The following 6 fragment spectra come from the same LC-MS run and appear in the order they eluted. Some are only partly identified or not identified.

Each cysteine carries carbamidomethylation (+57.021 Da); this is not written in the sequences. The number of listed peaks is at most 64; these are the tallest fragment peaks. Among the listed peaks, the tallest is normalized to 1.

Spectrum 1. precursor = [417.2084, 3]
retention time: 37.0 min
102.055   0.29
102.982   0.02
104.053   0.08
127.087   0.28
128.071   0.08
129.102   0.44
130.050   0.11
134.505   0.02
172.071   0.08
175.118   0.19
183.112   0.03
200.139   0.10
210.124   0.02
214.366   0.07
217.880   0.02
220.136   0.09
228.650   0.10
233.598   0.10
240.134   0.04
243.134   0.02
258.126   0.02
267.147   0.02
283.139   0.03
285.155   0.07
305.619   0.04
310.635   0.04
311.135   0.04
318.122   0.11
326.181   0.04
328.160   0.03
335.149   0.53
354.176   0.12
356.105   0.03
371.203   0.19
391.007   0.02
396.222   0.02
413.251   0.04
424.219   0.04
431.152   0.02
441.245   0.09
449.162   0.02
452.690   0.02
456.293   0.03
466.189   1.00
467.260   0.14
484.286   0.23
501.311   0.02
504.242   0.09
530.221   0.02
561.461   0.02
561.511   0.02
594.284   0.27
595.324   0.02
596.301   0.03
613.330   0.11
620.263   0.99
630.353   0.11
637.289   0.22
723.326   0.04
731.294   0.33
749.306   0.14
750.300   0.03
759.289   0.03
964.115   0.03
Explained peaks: {"175.118": "y1", "335.149": "y2", "466.189": "y3", "233.598": "y3(2+)", "200.139": "b2", "371.203": "b4", "484.286": "b5", "613.330": "b6", "318.122": "y2-17", "449.162": "y3-17", "183.112": "b2-17", "240.134": "b3-17", "354.176": "b4-17", "467.260": "b5-17", "595.324": "b6-18", "596.301": "b6-17", "456.293": "a5", "285.155": "GNL internal", "413.251": "KGNL internal", "102.055": "imm. E", "104.053": "imm. M"}
Peptide: AKGNLEK[+42.0106]MCR at M+1 - 90% / KAGNLEK[+42.0106]MCR at M+1 - 5%
The order of two neighbouring residues is in doubt.
Share of listed intensity explained: 45%
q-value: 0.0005

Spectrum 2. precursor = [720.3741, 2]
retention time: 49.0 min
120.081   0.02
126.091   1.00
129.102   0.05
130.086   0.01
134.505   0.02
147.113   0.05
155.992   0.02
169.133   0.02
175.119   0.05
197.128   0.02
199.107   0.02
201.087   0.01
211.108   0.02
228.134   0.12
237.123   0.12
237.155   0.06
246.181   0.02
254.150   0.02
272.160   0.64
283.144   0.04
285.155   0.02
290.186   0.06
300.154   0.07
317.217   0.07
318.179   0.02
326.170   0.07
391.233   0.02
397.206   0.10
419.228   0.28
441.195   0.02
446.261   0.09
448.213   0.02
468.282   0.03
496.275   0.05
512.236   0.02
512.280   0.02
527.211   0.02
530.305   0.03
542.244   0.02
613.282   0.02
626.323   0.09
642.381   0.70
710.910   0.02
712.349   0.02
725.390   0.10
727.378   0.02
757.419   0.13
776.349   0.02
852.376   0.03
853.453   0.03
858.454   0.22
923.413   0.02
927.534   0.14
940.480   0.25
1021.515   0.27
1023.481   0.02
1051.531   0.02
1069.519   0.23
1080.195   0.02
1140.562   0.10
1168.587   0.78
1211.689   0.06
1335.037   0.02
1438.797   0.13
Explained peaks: {"147.113": "y1", "246.181": "y2", "317.217": "y3", "446.261": "y4", "642.381": "y6", "858.454": "y8", "1021.515": "y9", "1168.587": "y10", "272.160": "b2", "419.228": "b3", "448.213": "b7(2+)", "129.102": "y1-18", "130.086": "y1-17", "254.150": "b2-18", "391.233": "a3", "169.133": "PV-28 internal", "197.128": "PV internal", "201.087": "EA internal", "290.186": "K[+42.0106]F-28 internal", "300.154": "VEA internal", "318.179": "K[+42.0106]F internal", "326.170": "PVE internal", "397.206": "PVEA internal", "441.195": "DPVE internal", "496.275": "PVEAV internal", "527.211": "FYTD internal", "120.081": "imm. F", "126.091": "imm. K(ac)-17"}
Peptide: TK[+42.0106]FYTDPVEAVK - 99%
Share of listed intensity explained: 69%
Peptide ends: one end was not made by the enzyme

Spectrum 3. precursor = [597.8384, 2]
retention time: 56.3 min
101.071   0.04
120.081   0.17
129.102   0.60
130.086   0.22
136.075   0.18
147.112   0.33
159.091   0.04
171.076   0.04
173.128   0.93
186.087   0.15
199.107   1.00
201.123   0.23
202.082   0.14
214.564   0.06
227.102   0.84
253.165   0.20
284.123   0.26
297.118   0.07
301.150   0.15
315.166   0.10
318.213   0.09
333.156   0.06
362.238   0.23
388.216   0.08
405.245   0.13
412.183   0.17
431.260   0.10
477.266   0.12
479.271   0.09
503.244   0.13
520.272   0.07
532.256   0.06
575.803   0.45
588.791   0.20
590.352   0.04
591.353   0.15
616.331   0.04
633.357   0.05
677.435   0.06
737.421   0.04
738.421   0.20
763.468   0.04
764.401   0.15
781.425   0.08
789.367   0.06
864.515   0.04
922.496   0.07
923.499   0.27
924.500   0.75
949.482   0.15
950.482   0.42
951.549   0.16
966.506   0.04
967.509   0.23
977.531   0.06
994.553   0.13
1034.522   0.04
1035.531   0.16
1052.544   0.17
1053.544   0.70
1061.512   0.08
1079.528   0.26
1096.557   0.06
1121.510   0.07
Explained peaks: {"147.112": "y1", "677.435": "y5", "994.553": "y8", "201.123": "b2", "129.102": "y1-18", "130.086": "y1-17", "977.531": "y8-17", "173.128": "a2", "120.081": "imm. F"}
Peptide: SLSTELFK[+43.0058]VK - 30%

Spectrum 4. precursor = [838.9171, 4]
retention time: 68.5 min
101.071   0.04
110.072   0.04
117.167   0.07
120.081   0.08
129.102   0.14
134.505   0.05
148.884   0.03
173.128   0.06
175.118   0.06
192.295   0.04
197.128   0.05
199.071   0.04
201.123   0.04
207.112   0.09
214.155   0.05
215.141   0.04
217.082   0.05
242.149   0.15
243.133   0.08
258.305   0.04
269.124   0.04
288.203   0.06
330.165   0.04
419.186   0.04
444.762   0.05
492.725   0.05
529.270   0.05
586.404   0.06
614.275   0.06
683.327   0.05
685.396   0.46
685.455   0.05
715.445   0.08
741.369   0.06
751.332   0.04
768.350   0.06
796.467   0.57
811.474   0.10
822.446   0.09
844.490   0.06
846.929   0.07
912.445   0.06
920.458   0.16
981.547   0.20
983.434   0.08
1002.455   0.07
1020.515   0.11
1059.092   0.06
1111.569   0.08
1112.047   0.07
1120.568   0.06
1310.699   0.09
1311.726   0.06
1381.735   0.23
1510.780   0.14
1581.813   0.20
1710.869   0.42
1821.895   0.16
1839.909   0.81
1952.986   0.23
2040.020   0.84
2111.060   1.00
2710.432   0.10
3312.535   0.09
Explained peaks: {"175.118": "y1", "288.203": "y2", "586.404": "y5", "715.445": "y6", "844.490": "y7", "981.547": "y8", "1310.699": "y11", "1381.735": "y12", "1510.780": "y13", "1581.813": "y14", "1710.869": "y15", "1839.909": "y16", "920.458": "y16(2+)", "1952.986": "y17", "2040.020": "y18", "1020.515": "y18(2+)", "2111.060": "y19", "242.149": "b2", "614.275": "b5", "846.929": "y15-18(2+)", "1821.895": "y16-18", "983.434": "b8-17", "912.445": "b16-18(2+)", "101.071": "a1", "214.155": "a2", "173.128": "SL-28 internal", "199.071": "SE-18 internal", "201.123": "SL internal", "215.141": "EL-28 internal", "217.082": "SE internal", "243.133": "EL internal", "330.165": "SEL internal", "110.072": "imm. H"}
Peptide: QIDQEK[+42.0106]SELQASLEEAEASLEHEEGKILR at M+1 - 95%
Share of listed intensity explained: 67%
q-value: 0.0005

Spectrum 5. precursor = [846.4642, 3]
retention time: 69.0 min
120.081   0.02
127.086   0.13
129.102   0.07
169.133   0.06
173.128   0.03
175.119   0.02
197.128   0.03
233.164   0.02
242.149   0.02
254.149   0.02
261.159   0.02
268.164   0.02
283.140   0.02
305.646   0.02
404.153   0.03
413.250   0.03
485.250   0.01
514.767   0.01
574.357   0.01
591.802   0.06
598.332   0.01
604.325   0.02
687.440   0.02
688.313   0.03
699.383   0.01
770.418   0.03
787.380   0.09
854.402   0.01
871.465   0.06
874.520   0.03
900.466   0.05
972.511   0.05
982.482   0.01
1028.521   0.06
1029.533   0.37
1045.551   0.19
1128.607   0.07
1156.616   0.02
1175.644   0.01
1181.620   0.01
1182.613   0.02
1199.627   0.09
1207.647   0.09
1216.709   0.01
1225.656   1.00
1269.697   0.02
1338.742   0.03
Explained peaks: {"175.119": "y1", "485.250": "y3", "598.332": "y4", "699.383": "y5", "770.418": "y6", "871.465": "y7", "972.511": "y8", "1029.533": "y9", "1128.607": "y10", "1225.656": "y11", "1338.742": "y12", "688.313": "b6", "787.380": "b7", "900.466": "b8", "1028.521": "b9", "514.767": "b9(2+)", "1181.620": "b21(2+)", "1207.647": "y11-18", "604.325": "y11-18(2+)", "173.128": "a2", "169.133": "PV-28 internal", "197.128": "PV internal", "242.149": "LQ internal", "254.149": "PVG internal", "120.081": "imm. F"}
Peptide: SLKDEDVLQK[+42.0106]LPVGTTATLYFR at M+1 - 99%
Share of listed intensity explained: 72%
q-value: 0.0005

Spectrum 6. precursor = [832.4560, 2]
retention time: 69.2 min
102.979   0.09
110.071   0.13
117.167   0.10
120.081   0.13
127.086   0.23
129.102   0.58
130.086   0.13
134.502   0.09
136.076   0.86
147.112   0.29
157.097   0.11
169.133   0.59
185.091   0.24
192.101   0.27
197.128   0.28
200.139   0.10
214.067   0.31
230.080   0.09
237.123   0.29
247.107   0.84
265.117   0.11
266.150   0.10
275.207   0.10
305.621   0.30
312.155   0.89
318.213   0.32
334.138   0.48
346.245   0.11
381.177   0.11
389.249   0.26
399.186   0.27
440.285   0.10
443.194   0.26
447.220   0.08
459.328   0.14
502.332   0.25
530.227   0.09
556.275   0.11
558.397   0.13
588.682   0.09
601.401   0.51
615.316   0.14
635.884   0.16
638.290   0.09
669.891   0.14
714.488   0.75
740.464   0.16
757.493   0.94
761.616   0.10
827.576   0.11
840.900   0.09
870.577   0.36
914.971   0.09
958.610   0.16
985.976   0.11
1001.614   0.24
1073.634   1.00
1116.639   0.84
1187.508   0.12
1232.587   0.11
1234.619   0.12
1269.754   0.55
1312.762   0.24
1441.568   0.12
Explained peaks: {"147.112": "y1", "318.213": "y2", "389.249": "y3", "502.332": "y4", "601.401": "y5", "757.493": "y7", "870.577": "y8", "1001.614": "y9", "1116.639": "y10", "1312.762": "y12", "265.117": "b2", "129.102": "y1-18", "130.086": "y1-17", "740.464": "y7-17", "247.107": "b2-18", "334.138": "b3-18", "237.123": "a2", "157.097": "GV internal", "169.133": "PV-28 internal", "185.091": "SP internal", "197.128": "PV internal", "312.155": "PVD internal", "399.186": "SPVD internal", "443.194": "PVDM internal", "556.275": "PVDML internal", "136.076": "imm. Y"}
Peptide: YTSPVDMLGVVLAK[+43.0058]K - 90%
Share of listed intensity explained: 61%
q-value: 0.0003

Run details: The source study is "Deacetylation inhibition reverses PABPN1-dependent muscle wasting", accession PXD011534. The sample was sourced from Mus musculus. Experimental condition: genotype: PABPN1 knockdown (shRNA); extract: acetyl-lysine peptide enrichment. Digestion of the proteins employed trypsin. Instrument for these spectra: Q Exactive.